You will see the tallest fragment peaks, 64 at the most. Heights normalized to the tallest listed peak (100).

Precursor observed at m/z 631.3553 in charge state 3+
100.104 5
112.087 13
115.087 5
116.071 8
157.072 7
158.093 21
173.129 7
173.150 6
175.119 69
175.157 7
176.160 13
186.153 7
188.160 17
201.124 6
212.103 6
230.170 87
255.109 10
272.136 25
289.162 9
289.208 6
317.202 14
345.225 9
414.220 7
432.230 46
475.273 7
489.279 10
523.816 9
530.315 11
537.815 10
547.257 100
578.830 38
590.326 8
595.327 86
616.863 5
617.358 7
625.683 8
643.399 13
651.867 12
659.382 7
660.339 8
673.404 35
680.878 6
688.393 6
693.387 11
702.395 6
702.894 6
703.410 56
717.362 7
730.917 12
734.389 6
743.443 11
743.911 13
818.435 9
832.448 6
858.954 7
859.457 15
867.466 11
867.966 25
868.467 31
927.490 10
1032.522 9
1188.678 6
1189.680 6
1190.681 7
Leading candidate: (tmt)-SDDLGK(tmt)DLTTVNR
ID confidence: 99%
Modifications: a TMT 6/10/11-plex tag on the N-terminus and a TMT 6/10/11-plex tag on K6 | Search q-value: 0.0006 | Taxon: Mus musculus | Residues whose order the peaks leave open: T10-V11
Assignments:
100.104 5 unassigned
112.087 13 immonium R-NH3
115.087 5 unassigned
116.071 8 unassigned
157.072 7 unassigned
158.093 21 y_1-NH3
173.129 7 int. TV-CO
173.150 6 unassigned
175.119 69 y_1
175.157 7 unassigned
176.160 13 unassigned
186.153 7 unassigned
188.160 17 unassigned
201.124 6 int. TV
212.103 6 unassigned
230.170 87 cleaved tag
255.109 10 unassigned
272.136 25 y_2-NH3
289.162 9 y_2
289.208 6 a_1
317.202 14 b_1
345.225 9 unassigned
414.220 7 b_2-H2O
432.230 46 b_2
475.273 7 unassigned
489.279 10 y_4
523.816 9 unassigned
530.315 11 int. GK(tmt)D
537.815 10 b_6++
547.257 100 b_3
578.830 38 unassigned
590.326 8 y_5
595.327 86 b_7++
616.863 5 y_9++
617.358 7 unassigned
625.683 8 prec-NH3+++
643.399 13 int. DLGK(tmt)
651.867 12 b_8++
659.382 7 unassigned
660.339 8 b_4
673.404 35 y_10++
680.878 6 unassigned
688.393 6 unassigned
693.387 11 b_9-H2O++
702.395 6 b_9++
702.894 6 b_9++ M+1
703.410 56 y_6
717.362 7 b_5
730.917 12 y_11++
734.389 6 unassigned
743.443 11 unassigned
743.911 13 b_10-H2O++
818.435 9 y_7
832.448 6 unassigned
858.954 7 unassigned
859.457 15 unassigned
867.466 11 unassigned
867.966 25 unassigned
868.467 31 unassigned
927.490 10 unassigned
1032.522 9 unassigned
1188.678 6 unassigned
1189.680 6 unassigned
1190.681 7 unassigned

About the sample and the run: The sample is from Mus musculus. Sample details: strain: C57BL/6 background; material: tibialis anterior muscle; health: mixed: healthy and Duchenne muscular dystrophy models; time: 80 weeks of age; multiplexed genotypes: wild type, mdx, mdx52 (3 mice each); fraction: IEF fraction 34. Proteins were digested with trypsin. The peptide ions were fragmented by HCD; the mass spectrometer was Q Exactive.